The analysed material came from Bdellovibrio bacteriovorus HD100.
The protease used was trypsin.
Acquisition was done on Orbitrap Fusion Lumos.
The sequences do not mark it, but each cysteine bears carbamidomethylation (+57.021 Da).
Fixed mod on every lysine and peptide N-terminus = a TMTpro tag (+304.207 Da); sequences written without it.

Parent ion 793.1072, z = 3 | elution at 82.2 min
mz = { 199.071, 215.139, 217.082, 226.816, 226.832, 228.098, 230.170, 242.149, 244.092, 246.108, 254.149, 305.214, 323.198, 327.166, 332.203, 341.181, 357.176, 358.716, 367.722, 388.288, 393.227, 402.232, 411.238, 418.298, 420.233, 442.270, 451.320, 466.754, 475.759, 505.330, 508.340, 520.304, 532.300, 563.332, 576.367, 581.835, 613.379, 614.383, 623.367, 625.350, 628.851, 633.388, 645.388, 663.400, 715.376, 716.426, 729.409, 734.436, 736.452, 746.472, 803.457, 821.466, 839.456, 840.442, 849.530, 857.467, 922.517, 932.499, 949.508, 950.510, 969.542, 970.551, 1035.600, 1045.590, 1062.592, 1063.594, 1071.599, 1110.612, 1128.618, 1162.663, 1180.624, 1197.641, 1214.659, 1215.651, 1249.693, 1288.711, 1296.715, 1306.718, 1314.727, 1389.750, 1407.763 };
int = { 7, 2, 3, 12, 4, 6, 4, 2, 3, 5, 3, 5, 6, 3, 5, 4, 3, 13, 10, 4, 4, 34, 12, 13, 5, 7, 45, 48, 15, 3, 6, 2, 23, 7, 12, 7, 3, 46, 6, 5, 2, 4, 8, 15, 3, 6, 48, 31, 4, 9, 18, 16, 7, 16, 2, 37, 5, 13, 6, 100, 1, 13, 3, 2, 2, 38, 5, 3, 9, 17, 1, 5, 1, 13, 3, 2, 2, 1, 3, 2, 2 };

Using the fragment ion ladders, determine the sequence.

Precursor at m/z 793.1072 and 3+, hence neutral mass 2376.300 Da.

The y series goes from the C-terminus, and its starting value is water plus a proton (19.018):
y1 451.320: +432.302 = K(+304.21)
y2 614.383: +163.063 = Y
y3 729.409: +115.026 = D
y4 857.467: +128.058 = Q
y5 970.551: +113.084 = L/I
y6 1071.599: +101.048 = T
y7 1128.618: +57.019 = G
y8 1215.651: +87.033 = S
y9 1314.727: +99.076 = V
Gap from the last y ion to MH+: 1062.58 = a stretch that the mass alone does not identify

Starting from a proton (1.007), the b series reads from the N-terminus:
b1 418.298: +417.291 = L/I with the terminal +304.21
b2 505.330: +87.032 = S
b3 576.367: +71.037 = A
b4 663.400: +87.033 = S
b5 734.436: +71.036 = A
b6 821.466: +87.030 = S
b7 950.510: +129.044 = E
b8 1063.594: +113.084 = L/I
b9 1162.663: +99.069 = V
b10 1249.693: +87.030 = S
b11 1306.718: +57.025 = G
b12 1407.763: +101.045 = T

So the match is ISASASEIVSGTLQDYK, and its mass works out to 2376.303 Da. Caveat: nothing in these steps tells L from I.

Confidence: very strong
Peak identities: 451.32 is y1, 614.38 is y2, 729.41 is y3, 857.47 is y4, 970.55 is y5, 1071.60 is y6, 1128.62 is y7, 1215.65 is y8, 1314.73 is y9, 418.30 is b1, 505.33 is b2, 576.37 is b3, 663.40 is b4, 734.44 is b5, 821.47 is b6, 950.51 is b7, 1063.59 is b8, 1162.66 is b9, 1249.69 is b10, 1306.72 is b11, 1407.76 is b12, 839.46 is y4-H2O, 840.44 is y4-NH3, 420.23 is y4-H2O²⁺, 1110.61 is y7-H2O, 1197.64 is y8-H2O, 1296.72 is y9-H2O, 645.39 is b4-H2O, 716.43 is b5-H2O, 803.46 is b6-H2O, 932.50 is b7-H2O, 1045.59 is b8-H2O, 1288.71 is b11-H2O, 1389.75 is b12-H2O, 922.52 is a7, 1035.60 is a8, 199.07 is internal-SE-H2O, 215.14 is internal-TL, 217.08 is internal-SE, 228.10 is internal-SAS-H2O, 242.15 is internal-LQ, 244.09 is internal-QD, 246.11 is internal-SAS, 357.18 is internal-LQD, 305.21 is intact tag